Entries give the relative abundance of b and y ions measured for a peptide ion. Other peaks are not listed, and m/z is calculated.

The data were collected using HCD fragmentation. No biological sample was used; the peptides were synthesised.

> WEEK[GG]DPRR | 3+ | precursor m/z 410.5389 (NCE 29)
ion 175.119: 10 [y1]; ion 214.640: 100 [y3^2+]; ion 316.129: 1 [b2]; ion 393.222: 2 [y5^2+]; ion 428.273: 9 [y3]; ion 457.744: 10 [y6^2+]
ion 522.265: 21 [y7^2+]; ion 802.337: 2 [b5]

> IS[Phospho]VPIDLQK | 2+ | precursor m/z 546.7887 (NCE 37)
ion 147.113: 11 [y1]; ion 275.171: 19 [y2]; ion 281.090: 7 [b2]; ion 357.213: 29 [y6^2+]; ion 388.255: 30 [y3]; ion 503.282: 34 [y4]
ion 616.366: 12 [y5]; ion 713.419: 100 [y6]; ion 812.488: 6 [y7]; ion 979.486: 1 [y8]

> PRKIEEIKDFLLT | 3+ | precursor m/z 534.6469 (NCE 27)
ion 120.066: 88 [y1]; ion 233.150: 33 [y2]; ion 254.161: 2 [b2]; ion 312.695: 3 [b5^2+]; ion 377.216: 4 [b6^2+]; ion 382.256: 1 [b3]
ion 433.758: 6 [b7^2+]; ion 497.806: 6 [b8^2+]; ion 555.319: 7 [b9^2+]; ion 624.383: 2 [b5]; ion 628.854: 14 [b10^2+]; ion 685.396: 100 [b11^2+]
ion 736.424: 2 [y6]; ion 741.938: 65 [b12^2+]; ion 753.425: 3 [b6]; ion 866.509: 6 [b7]; ion 994.604: 2 [b8]

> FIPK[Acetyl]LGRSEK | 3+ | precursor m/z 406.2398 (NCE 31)
ion 147.113: 5 [y1]; ion 261.160: 5 [b2]; ion 345.201: 2 [y6^2+]; ion 363.187: 1 [y3]; ion 430.253: 13 [y7^2+]; ion 478.780: 100 [y8^2+]
ion 576.310: 16 [y5]; ion 689.394: 49 [y6]; ion 859.500: 30 [y7]

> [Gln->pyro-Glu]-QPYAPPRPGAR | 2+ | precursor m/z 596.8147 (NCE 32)
ion 175.119: 100 [y1]; ion 209.092: 22 [b2]; ion 246.156: 2 [y2]; ion 303.178: 3 [y3]; ion 372.155: 92 [b3]; ion 375.722: 98 [y7^2+]
ion 400.230: 93 [y4]; ion 411.241: 25 [y8^2+]; ion 443.193: 49 [b4]; ion 492.772: 15 [y9^2+]; ion 540.245: 4 [b5]; ion 556.331: 3 [y5]
ion 653.384: 12 [y6]; ion 750.437: 27 [y7]; ion 793.399: 38 [b7]; ion 821.474: 2 [y8]; ion 947.473: 3 [b9]; ion 1018.510: 39 [b10]

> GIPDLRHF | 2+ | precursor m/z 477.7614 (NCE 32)
ion 166.086: 4 [y1]; ion 171.113: 6 [b2]; ion 286.669: 7 [y4^2+]; ion 303.145: 4 [y2]; ion 344.182: 2 [y5^2+]; ion 392.709: 100 [y6^2+]
ion 459.246: 4 [y3]; ion 572.330: 50 [y4]; ion 687.357: 34 [y5]; ion 784.410: 50 [y6]

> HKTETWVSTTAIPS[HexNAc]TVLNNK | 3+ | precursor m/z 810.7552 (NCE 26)
ion 266.161: 15 [b2]; ion 367.209: 3 [b3]; ion 375.199: 16 [y3]; ion 441.727: 4 [b7^2+]; ion 488.283: 20 [y4]; ion 496.251: 5 [b4]
ion 535.767: 4 [b9^2+]; ion 586.291: 10 [b10^2+]; ion 587.351: 4 [y5]; ion 597.299: 4 [b5]; ion 621.809: 55 [b11^2+]; ion 678.351: 79 [b12^2+]
ion 688.399: 3 [y6]; ion 731.393: 16 [y12^2+]; ion 783.378: 21 [b6]; ion 882.447: 37 [b7]; ion 969.479: 11 [b8]; ion 1070.526: 9 [b9]
ion 1171.574: 12 [b10]; ion 1242.611: 28 [b11]; ion 1355.695: 100 [b12]

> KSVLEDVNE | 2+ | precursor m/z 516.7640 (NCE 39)
ion 148.060: 71 [y1]; ion 216.134: 9 [b2]; ion 262.103: 37 [y2]; ion 315.203: 21 [b3]; ion 428.287: 29 [b4]; ion 557.329: 24 [b5]
ion 672.356: 100 [b6]; ion 771.425: 13 [b7]; ion 885.468: 3 [b8]

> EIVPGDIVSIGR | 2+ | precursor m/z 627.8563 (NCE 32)
ion 175.119: 2 [y1]; ion 232.140: 2 [y2]; ion 243.134: 38 [b2]; ion 342.202: 3 [b3]; ion 345.224: 2 [y3]; ion 432.257: 11 [y4]
ion 457.259: 44 [y9^2+]; ion 506.793: 5 [y10^2+]; ion 531.325: 14 [y5]; ion 644.409: 11 [y6]; ion 759.436: 7 [y7]; ion 816.457: 18 [y8]
ion 913.510: 100 [y9]; ion 1012.579: 8 [y10]

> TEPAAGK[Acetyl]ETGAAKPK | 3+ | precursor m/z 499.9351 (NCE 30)
ion 147.113: 17 [y1]; ion 231.098: 27 [b2]; ion 244.166: 88 [y2]; ion 286.182: 16 [y6^2+]; ion 336.706: 43 [y7^2+]; ion 349.179: 11 [b7^2+]
ion 372.261: 13 [y3]; ion 413.701: 4 [b8^2+]; ion 443.298: 23 [y4]; ion 464.225: 4 [b9^2+]; ion 514.335: 29 [y5]; ion 514.790: 10 [y10^2+]
ion 550.309: 17 [y11^2+]; ion 571.356: 100 [y6]; ion 585.828: 6 [y12^2+]; ion 634.354: 66 [y13^2+]; ion 672.404: 72 [y7]; ion 676.346: 4 [b14^2+]
ion 697.352: 41 [b7]; ion 801.446: 16 [y8]; ion 826.394: 26 [b8]; ion 1028.573: 3 [y10]; ion 1099.611: 4 [y11]

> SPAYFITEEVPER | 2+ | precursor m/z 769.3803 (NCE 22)
ion 175.119: 4 [y1]; ion 185.092: 15 [b2]; ion 256.129: 41 [b3]; ion 304.162: 2 [y2]; ion 401.214: 91 [y3]; ion 419.193: 43 [b4]
ion 500.283: 22 [y4]; ion 560.288: 3 [y9^2+]; ion 566.261: 46 [b5]; ion 629.325: 22 [y5]; ion 641.819: 3 [y10^2+]; ion 679.345: 41 [b6]
ion 725.864: 14 [y12^2+]; ion 758.368: 25 [y6]; ion 780.393: 11 [b7]; ion 859.416: 100 [y7]; ion 909.435: 8 [b8]; ion 972.500: 78 [y8]
ion 1038.478: 19 [b9]; ion 1119.568: 98 [y9]; ion 1137.546: 54 [b10]; ion 1282.631: 34 [y10]; ion 1353.668: 17 [y11]; ion 1363.642: 3 [b12]